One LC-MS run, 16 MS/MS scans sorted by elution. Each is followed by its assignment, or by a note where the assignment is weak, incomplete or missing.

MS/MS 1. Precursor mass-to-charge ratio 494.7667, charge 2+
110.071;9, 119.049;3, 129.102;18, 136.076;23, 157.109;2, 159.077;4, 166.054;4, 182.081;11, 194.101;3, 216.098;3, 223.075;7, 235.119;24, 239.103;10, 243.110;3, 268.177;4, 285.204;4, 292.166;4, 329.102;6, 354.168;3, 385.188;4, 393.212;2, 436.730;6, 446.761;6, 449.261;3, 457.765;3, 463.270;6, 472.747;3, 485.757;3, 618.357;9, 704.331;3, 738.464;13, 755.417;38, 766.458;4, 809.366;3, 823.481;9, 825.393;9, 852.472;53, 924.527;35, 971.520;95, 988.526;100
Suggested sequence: RKPPSSLGM(ox)
How sure: fairly confident, 90%
Modified residues: oxidation on M9
Error: +1.7 ppm
Share of listed intensity explained: 28%
Backbone bonds with an ion: 3 of 8
Protein match: Splicing factor, arginine/serine-rich 19 (SCAF1, Q9H7N4)
Residues whose order the peaks leave open: R1-K2, P3-L7
Peaks accounted for:
p 988.526
a7 738.464
b8 823.481
y2 223.075
y1 166.054
b7 766.458
b2 285.204
b2-NH3 268.177
y2-CH4SO 159.077
p-H2O^2 485.757
y7 704.331

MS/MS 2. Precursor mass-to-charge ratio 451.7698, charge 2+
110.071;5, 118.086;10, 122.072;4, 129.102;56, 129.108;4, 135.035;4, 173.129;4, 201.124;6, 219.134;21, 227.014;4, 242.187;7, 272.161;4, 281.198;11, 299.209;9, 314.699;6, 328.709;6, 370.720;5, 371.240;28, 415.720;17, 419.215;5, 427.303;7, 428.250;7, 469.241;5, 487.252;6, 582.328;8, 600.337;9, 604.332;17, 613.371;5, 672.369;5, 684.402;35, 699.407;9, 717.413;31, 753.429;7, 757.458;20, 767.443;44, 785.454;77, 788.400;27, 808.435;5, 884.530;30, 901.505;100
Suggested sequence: GKLKGEATV
How sure: confident, 99%
Modified residues: none
Error: +2.0 ppm
Share of listed intensity explained: 48%
Backbone bonds with an ion: 7 of 8
Protein match: RNA-binding protein FUS (FUS, P35637)
Residues whose order the peaks leave open: G1-K2
Peaks accounted for:
b8 785.454
b8-H2O 767.443
b7 684.402
y7 717.413
y2 219.134
a8 757.458
y6 604.332
b3-H2O 281.198
y1 118.086
b3 299.209
y7-H2O 699.407
b4 427.303
int KL 242.187
int LKGE 428.250
y2-H2O 201.124
b6 613.371
y4 419.215
y3-H2O 272.161

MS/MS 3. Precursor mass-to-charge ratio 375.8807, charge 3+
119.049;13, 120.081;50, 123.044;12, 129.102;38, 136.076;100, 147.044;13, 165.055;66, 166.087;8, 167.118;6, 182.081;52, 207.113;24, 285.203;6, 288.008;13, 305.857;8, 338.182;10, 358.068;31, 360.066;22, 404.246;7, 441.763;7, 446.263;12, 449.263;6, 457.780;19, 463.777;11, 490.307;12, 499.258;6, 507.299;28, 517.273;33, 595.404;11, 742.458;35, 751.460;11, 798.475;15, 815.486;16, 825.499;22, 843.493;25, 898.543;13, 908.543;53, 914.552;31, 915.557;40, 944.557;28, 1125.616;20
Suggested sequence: RKSKLETTY
How sure: confident, 99%
Modified residues: none
Error: +1.2 ppm
Share of listed intensity explained: 28%
Backbone bonds with an ion: 3 of 8
Protein match: Uncharacterized protein KIAA0232 (KIAA0232, Q92628)
Residues whose order the peaks leave open: R1-K2, S3-E6
Peaks accounted for:
Y immonium 136.076
y1 182.081
b6 742.458
b8 944.557
b7-H2O 825.499
b8-H2O^2 463.777
b5-H2O 595.404
b2 285.203

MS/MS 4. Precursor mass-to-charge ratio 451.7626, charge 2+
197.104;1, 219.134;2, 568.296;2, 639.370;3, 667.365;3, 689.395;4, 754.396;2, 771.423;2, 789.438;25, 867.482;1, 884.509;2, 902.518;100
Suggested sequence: GRAGRSVSL
How sure: fairly confident, 90%
Modified residues: none
Error: +1.4 ppm
Share of listed intensity explained: 79%
Backbone bonds with an ion: 3 of 8
Protein match: Probable ATP-dependent RNA helicase DDX27 (DDX27, Q96GQ7)
Residues whose order the peaks leave open: G1-R2, A3-V7
Peaks accounted for:
p 902.518
y7 689.395
b7-NH3 667.365
b8-NH3 754.396
y2 219.134
b8 771.423
b6-NH3 568.296
b2-NH3 197.104

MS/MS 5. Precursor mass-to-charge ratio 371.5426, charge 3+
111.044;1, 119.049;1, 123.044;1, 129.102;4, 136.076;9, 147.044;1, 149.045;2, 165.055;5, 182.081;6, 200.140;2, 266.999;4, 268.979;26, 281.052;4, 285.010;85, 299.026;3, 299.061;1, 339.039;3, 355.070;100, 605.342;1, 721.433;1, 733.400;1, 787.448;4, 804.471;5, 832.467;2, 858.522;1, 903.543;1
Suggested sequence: AKYKNQVVY
How sure: fairly confident, 90%
Modified residues: none
Error: +3.0 ppm
Share of listed intensity explained: 10%
Backbone bonds with an ion: 5 of 8
Protein match: Integrator complex subunit 10 (INTS10, Q9NVR2)
Residues whose order the peaks leave open: A1-K2, Y3-N5
Peaks accounted for:
Y immonium 136.076
y1 182.081
a7 804.471
b7 832.467
b2 200.140
b5 605.342
b6 733.400

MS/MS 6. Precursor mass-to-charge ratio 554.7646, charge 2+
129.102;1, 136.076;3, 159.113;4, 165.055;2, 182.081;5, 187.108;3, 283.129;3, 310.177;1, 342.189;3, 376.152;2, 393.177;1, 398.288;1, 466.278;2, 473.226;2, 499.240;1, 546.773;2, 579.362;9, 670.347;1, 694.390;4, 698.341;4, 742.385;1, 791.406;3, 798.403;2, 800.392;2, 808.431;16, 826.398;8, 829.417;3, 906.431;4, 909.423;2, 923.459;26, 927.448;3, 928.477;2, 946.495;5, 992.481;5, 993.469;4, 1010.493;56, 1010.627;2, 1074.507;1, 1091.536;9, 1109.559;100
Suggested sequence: GQRMPQQTY
How sure: fairly confident, 90%
Modified residues: none
Error: +1.4 ppm
Share of listed intensity explained: 11%
Backbone bonds with an ion: 5 of 8
Protein match: Zinc finger MIZ domain-containing protein 1 (ZMIZ1, Q9ULJ6)
Residues whose order the peaks leave open: G1-R3, P5-Q6
Peaks accounted for:
b7 826.398
y1 182.081
b6 698.341
y2 283.129
Y immonium 136.076
b8 927.448
b3 342.189
b4 473.226
a7 798.403
y3-H2O 393.177
a6 670.347
Looks chimeric with: VSDNDIRKY, 2+, precursor 555.28. Ions: b2 187.108, y2 310.177, y3 466.278, y4 579.362, y5 694.390, b7 800.392, y6 808.431, y7 923.459, y8 1010.493

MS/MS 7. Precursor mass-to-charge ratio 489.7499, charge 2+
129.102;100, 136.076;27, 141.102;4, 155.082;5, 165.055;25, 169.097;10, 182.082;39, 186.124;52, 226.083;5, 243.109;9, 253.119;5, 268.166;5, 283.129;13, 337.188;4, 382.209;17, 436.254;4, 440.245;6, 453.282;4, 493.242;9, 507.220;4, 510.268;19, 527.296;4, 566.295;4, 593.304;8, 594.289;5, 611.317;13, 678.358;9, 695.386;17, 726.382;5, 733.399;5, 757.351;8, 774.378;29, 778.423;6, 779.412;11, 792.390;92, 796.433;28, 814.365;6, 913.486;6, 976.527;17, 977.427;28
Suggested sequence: SKEPGVQAY
How sure: fairly confident, 90%
Modified residues: none
Error: +3.5 ppm
Share of listed intensity explained: 13%
Backbone bonds with an ion: 2 of 8
Protein match: Phosphatidylinositol 4-kinase beta (PI4KB, Q9UBF8)
Residues whose order the peaks leave open: S1-Q7
Peaks accounted for:
y1 182.082
Y immonium 136.076
b8-H2O 779.412
b7 726.382
y2 253.119
Looks chimeric with: GKPGINQTY, 2+, precursor 489.26. Ions: b2 186.124, y2 283.129, b5 453.282, b7 695.386, y7 792.390, b8 796.433

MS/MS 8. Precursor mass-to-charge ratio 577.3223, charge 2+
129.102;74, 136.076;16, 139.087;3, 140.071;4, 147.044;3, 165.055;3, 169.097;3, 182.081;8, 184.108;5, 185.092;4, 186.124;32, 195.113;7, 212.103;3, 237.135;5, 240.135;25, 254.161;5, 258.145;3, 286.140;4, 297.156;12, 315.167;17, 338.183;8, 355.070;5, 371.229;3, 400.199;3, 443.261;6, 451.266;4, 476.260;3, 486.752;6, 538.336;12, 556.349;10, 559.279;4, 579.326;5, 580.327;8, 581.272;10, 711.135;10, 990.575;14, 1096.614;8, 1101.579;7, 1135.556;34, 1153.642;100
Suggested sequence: GKEKLPRYY
How sure: confident, 99%
Modified residues: none
Error: +0.8 ppm
Share of listed intensity explained: 48%
Backbone bonds with an ion: 6 of 8
Protein match: Small ribosomal subunit protein uS17 (RPS11, P62280)
Residues whose order the peaks leave open: P6-Y8
Peaks accounted for:
p 1153.642
b2 186.124
b3 315.167
Y immonium 136.076
b3-H2O 297.156
b5-H2O 538.336
y4-NH3 581.272
b5 556.349
y1 182.081
y8 1096.614
b4 443.261
int EKL 371.229
b2-NH3 169.097

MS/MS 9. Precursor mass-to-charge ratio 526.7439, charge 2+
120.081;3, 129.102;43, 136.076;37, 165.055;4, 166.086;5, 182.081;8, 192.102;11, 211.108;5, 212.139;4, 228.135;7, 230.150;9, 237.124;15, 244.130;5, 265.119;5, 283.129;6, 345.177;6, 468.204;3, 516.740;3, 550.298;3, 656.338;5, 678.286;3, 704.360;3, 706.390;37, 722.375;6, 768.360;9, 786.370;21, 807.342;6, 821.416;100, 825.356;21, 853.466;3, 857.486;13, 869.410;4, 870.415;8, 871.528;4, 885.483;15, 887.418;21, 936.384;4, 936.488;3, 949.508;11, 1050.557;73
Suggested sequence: VQFSNHTGY
How sure: fairly confident, 90%
Modified residues: none
Error: +0.9 ppm
Share of listed intensity explained: 17%
Backbone bonds with an ion: 3 of 8
Protein match: Pyridoxal kinase (PDXK, O00764)
Residues whose order the peaks leave open: V1-Q2, S4-G8
Peaks accounted for:
Y immonium 136.076
y7 825.356
y1 182.081
b2 228.135
y7-H2O 807.342
b2-NH3 211.108
y8-NH3 936.384
y8-H2O^2 468.204
y6 678.286
F immonium 120.081
Looks chimeric with: TKDGVREVF, 2+, precursor 525.78. Ions: y1 166.086, b2 230.150, b3 345.177, y4 550.298, y6 706.390, y7 821.416, b8 885.483, y8 949.508

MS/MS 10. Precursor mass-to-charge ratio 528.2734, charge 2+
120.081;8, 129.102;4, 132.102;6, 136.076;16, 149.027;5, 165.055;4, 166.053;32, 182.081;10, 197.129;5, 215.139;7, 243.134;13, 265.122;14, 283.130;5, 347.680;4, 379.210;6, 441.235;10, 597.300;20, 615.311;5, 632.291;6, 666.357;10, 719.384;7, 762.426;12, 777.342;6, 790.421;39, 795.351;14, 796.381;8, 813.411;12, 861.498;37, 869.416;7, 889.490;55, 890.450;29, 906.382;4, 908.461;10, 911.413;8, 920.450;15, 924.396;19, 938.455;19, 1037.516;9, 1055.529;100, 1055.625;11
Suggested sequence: ELDRTPPEV
How sure: fairly confident, 90%
Modified residues: none
Error: +2.6 ppm
Share of listed intensity explained: 18%
Backbone bonds with an ion: 3 of 8
Protein match: Splicing factor 3B subunit 3 (SF3B3, Q15393)
Residues whose order the peaks leave open: E1-L2, D3-T5, P6-E8
Peaks accounted for:
b5-H2O 597.300
b8 938.455
b8-H2O 920.450
b2 243.134
y7 813.411
y4 441.235
y7-NH3 796.381
a2 215.139
b5 615.311
b6-H2O^2 347.680

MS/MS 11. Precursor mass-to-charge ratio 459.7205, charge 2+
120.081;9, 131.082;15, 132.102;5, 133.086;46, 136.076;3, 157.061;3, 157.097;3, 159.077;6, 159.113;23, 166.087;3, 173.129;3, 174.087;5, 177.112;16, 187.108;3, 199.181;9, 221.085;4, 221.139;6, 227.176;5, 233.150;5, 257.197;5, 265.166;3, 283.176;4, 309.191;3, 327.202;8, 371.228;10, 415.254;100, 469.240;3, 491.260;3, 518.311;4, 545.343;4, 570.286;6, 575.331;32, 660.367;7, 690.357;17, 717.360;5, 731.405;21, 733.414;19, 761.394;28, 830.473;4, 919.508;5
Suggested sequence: NSFTHEAL
How sure: fairly confident, 90%
Modified residues: none
Error: +2.3 ppm
Share of listed intensity explained: 7%
Backbone bonds with an ion: 4 of 7
Protein match: Signal recognition particle receptor subunit alpha (SRPRA, P08240)
Residues whose order the peaks leave open: N1-S2, H5-A7
Peaks accounted for:
F immonium 120.081
y5 570.286
y6 717.360
a2 174.087
y1 132.102
y4 469.240
Looks chimeric with: SAADGPRVF, 2+, precursor 460.24. Ions: b2 159.077, y1 166.087, y4 518.311, y5 575.331, y6 690.357, y7 761.394

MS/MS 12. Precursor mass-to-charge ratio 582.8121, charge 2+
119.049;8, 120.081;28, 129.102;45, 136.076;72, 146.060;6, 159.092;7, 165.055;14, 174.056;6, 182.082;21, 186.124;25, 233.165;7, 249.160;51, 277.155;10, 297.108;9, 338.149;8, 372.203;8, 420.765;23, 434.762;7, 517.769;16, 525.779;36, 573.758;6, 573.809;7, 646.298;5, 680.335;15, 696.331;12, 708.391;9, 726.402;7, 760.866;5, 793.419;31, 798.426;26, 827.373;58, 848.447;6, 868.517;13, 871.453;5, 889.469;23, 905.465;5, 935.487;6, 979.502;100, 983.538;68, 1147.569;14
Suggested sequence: GKWLRNIDY
How sure: confident, 99%
Modified residues: none
Error: +0.8 ppm
Share of listed intensity explained: 46%
Backbone bonds with an ion: 5 of 8
Protein match: Transcriptional regulator ATRX (ATRX, P46100)
Residues whose order the peaks leave open: G1-K2, R5-I7
Peaks accounted for:
y7 979.502
Y immonium 136.076
b8 983.538
y6 793.419
b2 186.124
y1 182.082
y5 680.335
b7 868.517
y2 297.108
b3 372.203
W immonium 159.092
b7^2 434.762
p-H2O^2 573.809

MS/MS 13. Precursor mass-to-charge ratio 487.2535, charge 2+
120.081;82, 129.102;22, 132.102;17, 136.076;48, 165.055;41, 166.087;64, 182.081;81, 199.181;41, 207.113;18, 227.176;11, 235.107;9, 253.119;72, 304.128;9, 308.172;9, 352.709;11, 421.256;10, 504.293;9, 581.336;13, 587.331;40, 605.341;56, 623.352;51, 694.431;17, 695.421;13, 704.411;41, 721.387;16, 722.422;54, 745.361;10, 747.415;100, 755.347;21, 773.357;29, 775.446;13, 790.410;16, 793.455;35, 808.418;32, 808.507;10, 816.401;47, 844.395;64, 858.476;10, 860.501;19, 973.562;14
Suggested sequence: KLFGSTSSF
How sure: tentative, 55%
Also possible: KAFSSLSSF - doubtful, 35%
The fragments do not clearly separate these candidates.
Peaks accounted for for the first candidate:
F immonium 120.081
y2 253.119
y1 166.087
b8 808.418
b7 721.387
b8-H2O 790.410
y2-H2O 235.107

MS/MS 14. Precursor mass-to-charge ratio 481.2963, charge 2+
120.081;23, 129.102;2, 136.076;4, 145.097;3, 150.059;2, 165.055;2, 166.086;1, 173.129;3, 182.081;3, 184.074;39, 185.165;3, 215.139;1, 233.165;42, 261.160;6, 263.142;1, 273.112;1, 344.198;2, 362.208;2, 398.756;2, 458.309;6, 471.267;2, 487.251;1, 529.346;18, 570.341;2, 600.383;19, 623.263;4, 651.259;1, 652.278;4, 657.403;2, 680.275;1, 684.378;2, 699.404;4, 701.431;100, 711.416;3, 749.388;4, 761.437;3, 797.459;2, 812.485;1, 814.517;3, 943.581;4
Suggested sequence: FITAAARVL
How sure: confident, 99%
Modified residues: none
Error: +2.5 ppm
Share of listed intensity explained: 68%
Backbone bonds with an ion: 5 of 8
Protein match: Ral GTPase-activating protein subunit alpha-2 (RALGAPA2, Q2PPJ7)
Residues whose order the peaks leave open: A6-L9
Peaks accounted for:
y7 701.431
a2 233.165
F immonium 120.081
y6 600.383
y5 529.346
y4 458.309
b2 261.160
y8 814.517
b3 362.208
y8-H2O^2 398.756
b3-H2O 344.198
b8-H2O 812.485
int IT 215.139

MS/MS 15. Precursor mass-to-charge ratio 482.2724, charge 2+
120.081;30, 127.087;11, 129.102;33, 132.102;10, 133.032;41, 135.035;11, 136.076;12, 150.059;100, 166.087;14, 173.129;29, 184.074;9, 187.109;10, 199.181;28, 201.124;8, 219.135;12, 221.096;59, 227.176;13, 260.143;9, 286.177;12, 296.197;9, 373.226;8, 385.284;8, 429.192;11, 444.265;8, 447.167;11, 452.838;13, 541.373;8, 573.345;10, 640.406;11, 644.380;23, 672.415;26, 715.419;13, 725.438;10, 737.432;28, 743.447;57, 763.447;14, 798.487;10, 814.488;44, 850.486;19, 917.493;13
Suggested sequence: MKLSLVAAM
How sure: confident, 99%
Modified residues: none
Error: +1.0 ppm
Share of listed intensity explained: 45%
Backbone bonds with an ion: 6 of 8
Protein match: Endoplasmic reticulum chaperone BiP (HSPA5, P11021)
Residues whose order the peaks leave open: M1-K2, S4-L5
Peaks accounted for:
y1 150.059
y2 221.096
b7 743.447
b8 814.488
int LS-CO 173.129
b6 672.415
b7-H2O 725.438
b5 573.345
b2 260.143
int LS 201.124
b3 373.226

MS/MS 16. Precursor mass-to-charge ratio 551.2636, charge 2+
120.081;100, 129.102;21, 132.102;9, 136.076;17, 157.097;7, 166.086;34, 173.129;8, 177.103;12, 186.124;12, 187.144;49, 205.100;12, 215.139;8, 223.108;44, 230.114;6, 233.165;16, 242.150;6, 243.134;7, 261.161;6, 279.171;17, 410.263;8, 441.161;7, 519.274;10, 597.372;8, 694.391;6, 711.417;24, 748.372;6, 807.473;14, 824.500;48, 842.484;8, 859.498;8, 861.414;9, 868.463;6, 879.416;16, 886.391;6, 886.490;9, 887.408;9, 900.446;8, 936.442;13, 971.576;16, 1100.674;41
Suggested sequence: GKFWQTMGF
How sure: confident, 99%
Modified residues: none
Error: +1.2 ppm
Share of listed intensity explained: 36%
Backbone bonds with an ion: 5 of 8
Protein match: tRNA-splicing endonuclease subunit Sen54 (TSEN54, Q7Z6J9)
Residues whose order the peaks leave open: G1-K2, F3-W4, Q5-T6
Peaks accounted for:
F immonium 120.081
y2 223.108
y1 166.086
b7 879.416
b8 936.442
b2 186.124
b4 519.274
b7-H2O 861.414
b6 748.372

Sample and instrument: The specimen is from Homo sapiens. Recorded for this sample: material: primary tumor tissue (colon); clinical group: colorectal adenocarcinoma; extract: HLA class I peptides (W6/32 immunoprecipitation). These are peptides measured without any protease digest. MS/MS acquired on Orbitrap Ascend.